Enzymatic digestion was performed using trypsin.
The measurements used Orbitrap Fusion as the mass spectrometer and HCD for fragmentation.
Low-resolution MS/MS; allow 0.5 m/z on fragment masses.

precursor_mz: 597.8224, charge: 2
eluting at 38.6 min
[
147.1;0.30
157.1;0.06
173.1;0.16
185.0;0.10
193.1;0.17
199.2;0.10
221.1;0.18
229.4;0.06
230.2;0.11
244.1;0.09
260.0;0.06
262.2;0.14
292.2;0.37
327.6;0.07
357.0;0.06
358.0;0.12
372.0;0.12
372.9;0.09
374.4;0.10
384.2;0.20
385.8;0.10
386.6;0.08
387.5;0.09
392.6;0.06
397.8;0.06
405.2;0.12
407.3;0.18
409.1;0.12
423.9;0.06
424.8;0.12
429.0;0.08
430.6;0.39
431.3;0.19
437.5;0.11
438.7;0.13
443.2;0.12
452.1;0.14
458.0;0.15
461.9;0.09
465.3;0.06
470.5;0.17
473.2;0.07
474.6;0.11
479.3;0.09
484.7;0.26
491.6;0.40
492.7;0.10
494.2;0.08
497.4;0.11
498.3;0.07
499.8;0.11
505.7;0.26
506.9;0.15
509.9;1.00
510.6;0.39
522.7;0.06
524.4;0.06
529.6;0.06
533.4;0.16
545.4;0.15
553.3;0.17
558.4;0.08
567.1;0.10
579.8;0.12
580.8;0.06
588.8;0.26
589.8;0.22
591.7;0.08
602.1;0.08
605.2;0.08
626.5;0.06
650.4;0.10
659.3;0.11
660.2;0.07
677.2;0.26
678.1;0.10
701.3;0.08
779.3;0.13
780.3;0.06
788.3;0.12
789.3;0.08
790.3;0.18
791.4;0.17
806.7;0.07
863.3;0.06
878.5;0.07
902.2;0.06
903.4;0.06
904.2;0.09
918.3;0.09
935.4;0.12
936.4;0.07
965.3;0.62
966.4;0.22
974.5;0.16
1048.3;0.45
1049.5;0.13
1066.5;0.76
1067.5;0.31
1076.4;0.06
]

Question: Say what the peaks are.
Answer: y_1 at 147.1 | b_2 at 230.2 | y_2 at 260.0 | y_3 at 407.3 | b_5 at 545.4 | precursor-H2O^2+ at 588.8 | y_5 at 650.4 | b_6 at 659.3 | y_6 at 779.3 | y_6 M+1 at 780.3 | b_7 at 788.3 | b_7 M+1 at 789.3 | y_7 at 878.5 | b_8-NH3 at 918.3 | b_8 at 935.4 | b_8 M+1 at 936.4 | y_8 at 965.3 | y_8 M+1 at 966.4 | b_9 at 1048.3 | y_9 at 1066.5 | y_9 M+1 at 1067.5

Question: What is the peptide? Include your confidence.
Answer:
  KTSVENEFLK (99%)